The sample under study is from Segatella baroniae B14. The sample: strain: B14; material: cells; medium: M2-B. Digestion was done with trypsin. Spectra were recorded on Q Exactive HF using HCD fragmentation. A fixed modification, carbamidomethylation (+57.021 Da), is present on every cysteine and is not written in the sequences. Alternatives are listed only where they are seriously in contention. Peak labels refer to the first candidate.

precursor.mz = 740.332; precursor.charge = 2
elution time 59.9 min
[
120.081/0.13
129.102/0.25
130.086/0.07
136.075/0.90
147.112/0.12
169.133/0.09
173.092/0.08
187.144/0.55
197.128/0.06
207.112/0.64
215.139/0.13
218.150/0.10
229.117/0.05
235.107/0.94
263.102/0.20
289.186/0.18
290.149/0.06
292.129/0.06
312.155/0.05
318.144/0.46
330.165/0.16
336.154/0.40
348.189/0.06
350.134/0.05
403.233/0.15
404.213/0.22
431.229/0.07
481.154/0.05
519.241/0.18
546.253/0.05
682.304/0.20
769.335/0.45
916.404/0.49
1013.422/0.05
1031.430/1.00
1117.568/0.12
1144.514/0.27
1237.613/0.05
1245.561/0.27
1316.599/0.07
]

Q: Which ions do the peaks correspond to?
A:
mz,ion
147.112,y1
218.150,y2
289.186,y3
404.213,y4
519.241,y5
682.304,y6
769.335,y7
916.404,y8
1031.430,y9
1144.514,y10
1245.561,y11
1316.599,y12
235.107,b2
336.154,b3
129.102,y1-H2O
130.086,y1-NH3
1013.422,y9-H2O
318.144,b3-H2O
431.229,b4-H2O
546.253,b5-H2O
207.112,a2
173.092,internal AT
187.144,internal TI-CO
197.128,internal TI-H2O
215.139,internal TI
229.117,internal ID
263.102,internal DF
312.155,internal TID-H2O
330.165,internal TID
350.134,internal DFS
481.154,internal SYDD
120.081,imm. F
136.075,imm. Y

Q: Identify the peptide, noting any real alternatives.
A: YATIDFSYDDAAK, 99%